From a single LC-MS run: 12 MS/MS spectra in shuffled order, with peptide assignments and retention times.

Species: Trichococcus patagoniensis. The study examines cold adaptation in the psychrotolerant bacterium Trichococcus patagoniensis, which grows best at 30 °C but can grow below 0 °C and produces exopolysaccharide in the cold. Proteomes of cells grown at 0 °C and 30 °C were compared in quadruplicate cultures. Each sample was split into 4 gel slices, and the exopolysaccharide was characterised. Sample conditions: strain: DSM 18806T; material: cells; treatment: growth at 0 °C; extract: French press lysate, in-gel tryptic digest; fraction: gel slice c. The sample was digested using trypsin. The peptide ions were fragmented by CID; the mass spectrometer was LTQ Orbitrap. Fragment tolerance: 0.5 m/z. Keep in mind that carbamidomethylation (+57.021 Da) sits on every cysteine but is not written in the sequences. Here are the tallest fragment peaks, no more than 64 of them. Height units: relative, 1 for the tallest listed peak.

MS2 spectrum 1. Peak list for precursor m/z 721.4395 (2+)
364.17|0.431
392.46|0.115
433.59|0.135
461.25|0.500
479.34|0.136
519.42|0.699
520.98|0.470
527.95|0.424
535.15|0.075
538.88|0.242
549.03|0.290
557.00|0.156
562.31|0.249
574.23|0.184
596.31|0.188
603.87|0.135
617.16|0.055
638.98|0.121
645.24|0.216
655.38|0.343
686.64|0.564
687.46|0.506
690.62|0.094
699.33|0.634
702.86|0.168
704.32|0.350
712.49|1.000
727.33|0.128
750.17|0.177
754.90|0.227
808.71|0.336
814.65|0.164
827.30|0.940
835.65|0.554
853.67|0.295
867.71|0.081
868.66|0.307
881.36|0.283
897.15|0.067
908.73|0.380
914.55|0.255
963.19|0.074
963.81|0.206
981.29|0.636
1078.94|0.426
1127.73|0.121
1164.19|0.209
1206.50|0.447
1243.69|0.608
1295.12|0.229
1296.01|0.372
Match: VVSELINLISNIK [very high]
Fragment matches: 712.49 p-H2O++, 1243.69 y11, 687.46 y6, 461.25 y4, 868.66 b8, 914.55 y8, 574.23 y5, 392.46 y7-H2O++
RT (min): 54.0

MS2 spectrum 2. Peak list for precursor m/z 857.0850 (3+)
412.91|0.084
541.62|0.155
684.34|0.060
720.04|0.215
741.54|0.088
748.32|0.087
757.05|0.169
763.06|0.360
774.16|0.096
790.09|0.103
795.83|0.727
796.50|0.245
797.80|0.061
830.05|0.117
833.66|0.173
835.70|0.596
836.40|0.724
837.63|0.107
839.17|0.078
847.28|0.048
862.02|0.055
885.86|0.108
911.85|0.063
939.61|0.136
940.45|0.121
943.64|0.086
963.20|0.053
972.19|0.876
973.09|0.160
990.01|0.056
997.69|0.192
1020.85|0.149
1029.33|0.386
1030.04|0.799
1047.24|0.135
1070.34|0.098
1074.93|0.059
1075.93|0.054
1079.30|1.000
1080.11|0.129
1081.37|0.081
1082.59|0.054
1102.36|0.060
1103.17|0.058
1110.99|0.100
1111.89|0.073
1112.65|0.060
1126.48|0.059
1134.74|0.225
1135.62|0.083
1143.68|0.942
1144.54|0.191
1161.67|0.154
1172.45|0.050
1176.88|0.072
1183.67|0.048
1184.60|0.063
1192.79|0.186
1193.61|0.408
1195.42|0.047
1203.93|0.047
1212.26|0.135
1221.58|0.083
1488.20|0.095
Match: ALVEVDGDM(ox)EKAVDYLRENGMAK [very high]
Fragment matches: 1079.30 y19++, 1143.68 y20++, 972.19 y17++, 795.83 y21+++, 1029.33 y18++, 763.06 y20+++, 1134.74 y20-H2O++, 720.04 y19+++, 833.66 y22+++, 541.62 y9++, 1212.26 b22++, 885.86 y15++, 1110.99 b20++, 748.32 y13++, 943.64 y16++, 1081.37 y9, 1176.88 b21++, 684.34 b7
RT (min): 33.5

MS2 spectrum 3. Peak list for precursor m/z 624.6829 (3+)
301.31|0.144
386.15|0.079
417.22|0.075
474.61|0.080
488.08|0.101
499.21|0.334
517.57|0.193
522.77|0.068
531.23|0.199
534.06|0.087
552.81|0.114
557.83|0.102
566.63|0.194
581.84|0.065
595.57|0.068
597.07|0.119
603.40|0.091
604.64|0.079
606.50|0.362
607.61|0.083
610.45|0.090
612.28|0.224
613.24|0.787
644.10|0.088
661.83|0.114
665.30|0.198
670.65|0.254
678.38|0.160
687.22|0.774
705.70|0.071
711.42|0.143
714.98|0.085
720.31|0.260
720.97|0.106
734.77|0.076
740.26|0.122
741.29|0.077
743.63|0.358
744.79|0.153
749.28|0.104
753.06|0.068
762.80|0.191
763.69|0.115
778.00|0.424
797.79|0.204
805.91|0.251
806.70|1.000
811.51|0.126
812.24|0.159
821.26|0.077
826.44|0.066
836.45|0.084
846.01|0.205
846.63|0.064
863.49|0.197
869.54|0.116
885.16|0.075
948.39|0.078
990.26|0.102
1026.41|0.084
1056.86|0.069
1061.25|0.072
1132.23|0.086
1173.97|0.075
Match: LSM(ox)DSAQKIAAQILPAAK [very high]
Fragment matches: 687.22 b13++, 743.63 b14++, 499.21 y5, 612.28 y6, 531.23 b10++, 863.49 b17++, 566.63 b11++, 762.80 y15++, 678.38 b13-H2O++, 811.51 y8, 740.26 y7, 661.83 y13++, 749.28 b7, 990.26 b9, 836.45 y16++, 386.15 y4, 741.29 y7 isotope, 734.77 b14-H2O++, 1061.25 b10, 705.70 y14++
RT (min): 34.4

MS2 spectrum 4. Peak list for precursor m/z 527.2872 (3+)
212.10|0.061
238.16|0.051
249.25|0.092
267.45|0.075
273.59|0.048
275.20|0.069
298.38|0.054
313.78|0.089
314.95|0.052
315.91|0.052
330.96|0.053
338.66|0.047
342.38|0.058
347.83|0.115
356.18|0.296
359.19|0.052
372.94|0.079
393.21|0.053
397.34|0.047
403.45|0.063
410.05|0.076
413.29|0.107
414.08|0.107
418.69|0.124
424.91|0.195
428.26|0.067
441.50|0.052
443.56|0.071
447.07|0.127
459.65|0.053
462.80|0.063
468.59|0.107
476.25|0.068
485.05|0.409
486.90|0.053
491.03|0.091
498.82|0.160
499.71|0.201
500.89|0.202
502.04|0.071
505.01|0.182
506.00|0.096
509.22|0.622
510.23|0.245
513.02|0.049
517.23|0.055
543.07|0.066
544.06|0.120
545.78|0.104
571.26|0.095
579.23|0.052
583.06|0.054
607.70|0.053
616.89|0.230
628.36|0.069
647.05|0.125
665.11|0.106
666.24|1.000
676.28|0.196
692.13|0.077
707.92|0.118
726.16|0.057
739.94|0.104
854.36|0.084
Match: TFVVQHAAFGYIAR [high]
Fragment matches: 666.24 y12++, 616.89 y11++, 447.07 b4, 418.69 b8-H2O++, 739.94 y13++, 249.25 b2, 854.36 b8, 359.19 y3, 579.23 y5
RT (min): 32.4

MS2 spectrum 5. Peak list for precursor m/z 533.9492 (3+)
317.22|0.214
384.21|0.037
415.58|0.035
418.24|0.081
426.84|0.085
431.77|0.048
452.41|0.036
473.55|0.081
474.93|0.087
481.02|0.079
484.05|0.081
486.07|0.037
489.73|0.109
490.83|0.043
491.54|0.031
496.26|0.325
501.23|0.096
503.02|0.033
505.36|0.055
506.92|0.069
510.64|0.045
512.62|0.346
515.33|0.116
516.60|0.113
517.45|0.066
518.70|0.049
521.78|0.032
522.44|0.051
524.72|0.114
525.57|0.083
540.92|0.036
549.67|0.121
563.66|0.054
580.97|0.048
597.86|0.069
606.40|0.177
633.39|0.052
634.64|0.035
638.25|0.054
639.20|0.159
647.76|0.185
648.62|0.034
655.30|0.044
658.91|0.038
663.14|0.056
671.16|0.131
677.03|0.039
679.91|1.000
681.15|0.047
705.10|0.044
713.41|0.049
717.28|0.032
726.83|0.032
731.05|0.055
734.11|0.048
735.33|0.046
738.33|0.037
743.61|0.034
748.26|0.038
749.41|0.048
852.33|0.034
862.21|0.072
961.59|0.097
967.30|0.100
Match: LKM(ox)IHVNDSKNER [very high]
Fragment matches: 679.91 y11++, 496.26 y12+++, 317.22 y5++ or b8-H2O+++, 606.40 y10++, 639.20 b5, 549.67 y9++, 967.30 b8, 426.84 b7++, 418.24 y3 or b7-NH3++, 484.05 b8++ or b4-H2O, 862.21 y7, 713.41 b12++, 748.26 y6, 738.33 b6, 852.33 b7
RT (min): 9.0

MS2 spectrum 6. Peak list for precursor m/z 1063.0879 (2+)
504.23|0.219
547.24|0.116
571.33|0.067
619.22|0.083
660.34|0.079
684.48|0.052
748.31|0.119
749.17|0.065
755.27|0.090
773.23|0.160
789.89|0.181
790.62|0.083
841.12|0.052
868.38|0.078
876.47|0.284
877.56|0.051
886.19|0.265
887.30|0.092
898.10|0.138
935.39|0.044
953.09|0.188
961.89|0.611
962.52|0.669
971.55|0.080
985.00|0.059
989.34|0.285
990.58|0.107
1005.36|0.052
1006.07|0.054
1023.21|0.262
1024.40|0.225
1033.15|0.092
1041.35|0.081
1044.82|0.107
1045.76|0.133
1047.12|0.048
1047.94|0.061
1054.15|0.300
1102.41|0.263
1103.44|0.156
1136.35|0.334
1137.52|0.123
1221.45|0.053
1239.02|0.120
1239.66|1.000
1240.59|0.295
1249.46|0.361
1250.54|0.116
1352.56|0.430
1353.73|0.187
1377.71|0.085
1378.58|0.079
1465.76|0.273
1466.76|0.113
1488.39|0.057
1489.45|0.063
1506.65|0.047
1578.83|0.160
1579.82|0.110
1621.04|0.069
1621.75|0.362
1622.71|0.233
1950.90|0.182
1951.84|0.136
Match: SDKTDLLIHLLKEDTVER [very high]
Fragment matches: 1239.66 y10, 962.52 y16++, 1352.56 y11, 1621.75 b14, 1249.46 b11, 1136.35 b10, 1054.15 p-H2O++, 1240.59 y10 isotope, 989.34 y8, 876.47 y7, 1465.76 y12, 886.19 b8, 1102.41 y9, 1023.21 b9, 1622.71 b14 isotope, 504.23 y4, 953.09 y16-H2O++, 1353.73 y11 isotope, 1950.90 b17, 789.89 y13++, 1578.83 y13, 773.23 b7, 1103.44 y9 isotope, 898.10 y15++, 1951.84 b17 isotope, 1137.52 b10 isotope, 748.31 y6, 547.24 b5, 1250.54 b11 isotope, 1466.76 y12 isotope, 1579.82 y13 isotope, 887.30 b8 isotope, 755.27 b7-H2O, 1377.71 b12, 619.22 y5, 1378.58 b12 isotope, 660.34 b6, 868.38 b8-H2O, 749.17 y6 isotope, 1221.45 y10-H2O, 1005.36 b9-H2O, 877.56 y7 isotope, 1506.65 b13
RT (min): 39.3

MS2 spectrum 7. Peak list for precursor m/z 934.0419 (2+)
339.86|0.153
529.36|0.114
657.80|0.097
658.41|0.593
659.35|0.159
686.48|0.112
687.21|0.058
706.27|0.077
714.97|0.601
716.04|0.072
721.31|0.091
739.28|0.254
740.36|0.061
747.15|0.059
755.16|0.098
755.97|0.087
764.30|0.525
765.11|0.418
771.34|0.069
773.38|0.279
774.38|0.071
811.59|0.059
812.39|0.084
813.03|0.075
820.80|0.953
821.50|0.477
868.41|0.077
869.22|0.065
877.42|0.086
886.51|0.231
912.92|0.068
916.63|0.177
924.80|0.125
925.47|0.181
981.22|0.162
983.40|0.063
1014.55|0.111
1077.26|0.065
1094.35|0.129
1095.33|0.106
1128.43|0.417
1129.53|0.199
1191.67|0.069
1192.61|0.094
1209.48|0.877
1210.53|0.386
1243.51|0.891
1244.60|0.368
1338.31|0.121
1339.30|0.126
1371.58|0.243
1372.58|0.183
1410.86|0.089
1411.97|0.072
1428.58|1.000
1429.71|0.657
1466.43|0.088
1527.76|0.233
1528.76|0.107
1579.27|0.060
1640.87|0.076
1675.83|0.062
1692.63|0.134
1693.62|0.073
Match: LILVGKDNQIDEQILR [very high]
Fragment matches: 1428.58 y12, 820.80 y14++, 1243.51 y10, 1209.48 b11, 1429.71 y12 isotope, 714.97 y12++, 658.41 y5, 764.30 y13++, 1128.43 y9, 1210.53 b11 isotope, 1244.60 y10 isotope, 773.38 y6, 739.28 b7, 1371.58 y11, 1527.76 y13, 886.51 y7, 1129.53 y9 isotope, 1372.58 y11 isotope, 981.22 b9, 659.35 y5 isotope, 339.86 b3, 1692.63 b15, 1094.35 b10, 924.80 p-H2O++, 529.36 y4, 686.48 y11++, 1014.55 y8, 1528.76 y13 isotope, 1095.33 b10 isotope, 755.16 y6-H2O or y13-H2O++, 1192.61 b11-NH3, 721.31 b7-H2O, 1466.43 b13, 877.42 y15++, 1640.87 y14, 1693.62 b15 isotope, 774.38 y6 isotope, 1191.67 b11-H2O, 1675.83 b15-NH3, 740.36 b7 isotope
RT (min): 34.8

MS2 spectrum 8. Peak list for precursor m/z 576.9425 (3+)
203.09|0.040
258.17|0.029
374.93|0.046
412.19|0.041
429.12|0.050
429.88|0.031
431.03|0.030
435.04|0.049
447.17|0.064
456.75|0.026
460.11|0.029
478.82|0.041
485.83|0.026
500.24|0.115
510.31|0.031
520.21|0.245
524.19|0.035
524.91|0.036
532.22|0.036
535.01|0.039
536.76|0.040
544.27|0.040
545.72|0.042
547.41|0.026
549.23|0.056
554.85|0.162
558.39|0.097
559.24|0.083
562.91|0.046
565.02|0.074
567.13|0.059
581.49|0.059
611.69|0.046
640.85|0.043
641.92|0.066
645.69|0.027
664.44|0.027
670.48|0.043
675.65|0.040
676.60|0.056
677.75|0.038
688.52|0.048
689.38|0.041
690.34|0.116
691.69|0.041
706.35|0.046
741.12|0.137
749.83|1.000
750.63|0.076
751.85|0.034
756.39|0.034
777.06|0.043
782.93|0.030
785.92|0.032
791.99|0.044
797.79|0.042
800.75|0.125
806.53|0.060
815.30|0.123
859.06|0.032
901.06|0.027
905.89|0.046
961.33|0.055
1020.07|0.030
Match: VMSEKDSENKAAYEK [very high]
Fragment matches: 749.83 y13++, 520.21 y9++, 741.12 y13-H2O++, 815.30 y14++, 690.34 b6, 500.24 y13+++, 558.39 b5-NH3, 641.92 y11++, 447.17 b4, 706.35 y12++, 412.19 y7++, 203.09 a2, 510.31 y4, 258.17 y2-H2O
RT (min): 9.1

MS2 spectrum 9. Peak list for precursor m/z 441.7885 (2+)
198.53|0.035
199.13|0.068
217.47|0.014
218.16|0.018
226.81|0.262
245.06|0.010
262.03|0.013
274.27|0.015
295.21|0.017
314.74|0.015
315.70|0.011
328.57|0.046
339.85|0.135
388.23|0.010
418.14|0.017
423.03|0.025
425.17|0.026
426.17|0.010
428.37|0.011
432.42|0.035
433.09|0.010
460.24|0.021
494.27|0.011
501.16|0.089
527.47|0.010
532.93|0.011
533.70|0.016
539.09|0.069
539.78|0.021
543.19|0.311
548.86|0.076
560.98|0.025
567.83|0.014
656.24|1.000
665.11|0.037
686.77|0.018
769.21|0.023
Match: LILPIDAK [very high]
Fragment matches: 656.24 y6, 543.19 y5, 226.81 b2, 339.85 b3, 199.13 a2, 328.57 y6++, 665.11 b6, 769.21 y7
RT (min): 32.5

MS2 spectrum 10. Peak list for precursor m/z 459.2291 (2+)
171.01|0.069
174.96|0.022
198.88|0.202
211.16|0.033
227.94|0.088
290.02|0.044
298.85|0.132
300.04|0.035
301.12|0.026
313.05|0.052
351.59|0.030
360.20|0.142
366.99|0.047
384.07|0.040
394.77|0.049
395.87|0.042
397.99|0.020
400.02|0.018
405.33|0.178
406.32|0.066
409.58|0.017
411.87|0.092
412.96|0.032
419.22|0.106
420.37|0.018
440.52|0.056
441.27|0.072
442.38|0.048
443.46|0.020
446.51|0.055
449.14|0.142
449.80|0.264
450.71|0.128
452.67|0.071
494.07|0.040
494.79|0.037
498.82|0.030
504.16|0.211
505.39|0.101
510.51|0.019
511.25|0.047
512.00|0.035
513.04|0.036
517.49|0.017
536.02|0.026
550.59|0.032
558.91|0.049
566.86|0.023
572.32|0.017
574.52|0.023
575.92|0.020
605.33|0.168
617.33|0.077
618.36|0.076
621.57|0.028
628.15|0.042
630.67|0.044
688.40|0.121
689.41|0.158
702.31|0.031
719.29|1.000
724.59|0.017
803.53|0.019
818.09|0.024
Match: VVNWEDR [very high]
Fragment matches: 719.29 y5, 198.88 b2, 605.33 y4, 360.20 y5++, 419.22 y3, 313.05 b3, 290.02 y2, 628.15 b5, 702.31 y5-NH3, 174.96 y1, 420.37 y3 isotope
RT (min): 19.0

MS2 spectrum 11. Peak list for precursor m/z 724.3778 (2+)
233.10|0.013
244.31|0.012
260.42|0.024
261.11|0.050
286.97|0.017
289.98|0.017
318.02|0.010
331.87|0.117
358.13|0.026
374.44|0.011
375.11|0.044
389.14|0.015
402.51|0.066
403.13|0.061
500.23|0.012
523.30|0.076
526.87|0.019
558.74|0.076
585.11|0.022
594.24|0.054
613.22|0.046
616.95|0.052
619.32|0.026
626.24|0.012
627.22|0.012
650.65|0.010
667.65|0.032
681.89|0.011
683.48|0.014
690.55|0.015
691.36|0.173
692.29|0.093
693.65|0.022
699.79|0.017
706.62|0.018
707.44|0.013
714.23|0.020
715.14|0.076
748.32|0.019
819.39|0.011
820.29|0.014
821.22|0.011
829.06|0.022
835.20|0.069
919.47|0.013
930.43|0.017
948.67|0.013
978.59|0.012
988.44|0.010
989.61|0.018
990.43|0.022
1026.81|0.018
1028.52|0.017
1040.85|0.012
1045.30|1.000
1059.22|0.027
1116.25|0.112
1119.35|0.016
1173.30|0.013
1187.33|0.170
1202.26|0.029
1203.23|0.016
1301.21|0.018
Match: LFAAPLSETENQK [very high]
Fragment matches: 1045.30 y9, 1187.33 y11, 331.87 b3, 1116.25 y10, 715.14 p-H2O++, 558.74 y10++, 523.30 y9++, 835.20 y7, 403.13 b4, 594.24 y11++, 261.11 b2, 613.22 b6, 375.11 a4, 667.65 y12++, 1059.22 b10, 619.32 y5, 829.06 b8
RT (min): 27.5

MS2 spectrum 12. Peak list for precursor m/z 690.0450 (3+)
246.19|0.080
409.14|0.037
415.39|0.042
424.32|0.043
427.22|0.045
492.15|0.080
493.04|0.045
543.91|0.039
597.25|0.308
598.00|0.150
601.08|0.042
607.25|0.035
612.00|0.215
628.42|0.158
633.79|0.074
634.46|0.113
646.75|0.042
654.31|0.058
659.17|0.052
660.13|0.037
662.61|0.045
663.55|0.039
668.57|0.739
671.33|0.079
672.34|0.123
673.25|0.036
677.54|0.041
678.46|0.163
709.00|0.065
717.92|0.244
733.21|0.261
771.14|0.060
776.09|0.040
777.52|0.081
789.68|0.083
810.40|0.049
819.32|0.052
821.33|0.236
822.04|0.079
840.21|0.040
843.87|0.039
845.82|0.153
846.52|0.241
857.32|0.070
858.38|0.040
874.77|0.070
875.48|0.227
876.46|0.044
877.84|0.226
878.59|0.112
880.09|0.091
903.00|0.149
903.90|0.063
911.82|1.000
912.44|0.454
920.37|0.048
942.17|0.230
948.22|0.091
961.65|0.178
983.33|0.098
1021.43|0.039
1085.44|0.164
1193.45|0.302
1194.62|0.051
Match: GQKLTM(ox)TVPIHLVGSEDVK [very high]
Fragment matches: 911.82 b17++, 668.57 b12++, 597.25 y11++, 1193.45 y11, 733.21 y7, 717.92 b13++, 846.52 y8, 821.33 y15++, 942.17 y17++, 875.48 b8, 877.84 y16++, 612.00 b11++, 961.65 b18++, 1085.44 b10, 628.42 y17+++, 845.82 b16-NH3++ or b16-H2O++, 903.00 b17-H2O++, 983.33 y9, 789.68 b15++, 246.19 y2, 492.15 y9++, 857.32 b8-H2O, 1194.62 y11 isotope, 427.22 b4, 876.46 b8 isotope, 646.75 y12++, 776.09 b7, 409.14 b4-H2O
RT (min): 27.0